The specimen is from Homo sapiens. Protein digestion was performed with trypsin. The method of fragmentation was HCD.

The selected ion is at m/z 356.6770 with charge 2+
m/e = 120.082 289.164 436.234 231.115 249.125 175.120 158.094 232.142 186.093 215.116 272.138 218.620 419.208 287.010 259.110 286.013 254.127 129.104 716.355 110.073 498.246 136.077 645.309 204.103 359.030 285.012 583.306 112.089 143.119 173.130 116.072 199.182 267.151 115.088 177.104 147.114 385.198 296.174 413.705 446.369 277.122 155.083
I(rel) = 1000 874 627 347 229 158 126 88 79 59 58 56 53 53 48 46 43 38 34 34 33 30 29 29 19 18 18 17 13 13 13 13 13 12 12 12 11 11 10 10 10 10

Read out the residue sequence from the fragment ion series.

The 2+ precursor at m/z 356.6770 corresponds to a neutral mass of 711.339 Da.

y series, C-terminal residue first, counted from water plus a proton (19.018):
y1 175.120: +156.102 = R
y2 232.142: +57.022 = G
y3 289.164: +57.022 = G
y4 436.234: +147.070 = F
y5 583.306: +147.072 = F
MH+ exceeds the last y ion by 129.04, corresponding to E

Record: peptide EFFGGR, matched; mass 711.334 Da, calculated.

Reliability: 99%
Peak annotations: 112.089 is imm(R-NH3), 120.082 is imm(F), 158.094 is y1-NH3, 175.120 is y1, 215.116 is y2-NH3, 218.620 is y4^2, 232.142 is y2, 249.125 is a2, 259.110 is b2-H2O, 272.138 is y3-NH3, 277.122 is b2, 289.164 is y3, 419.208 is y4-NH3, 436.234 is y4, 583.306 is y5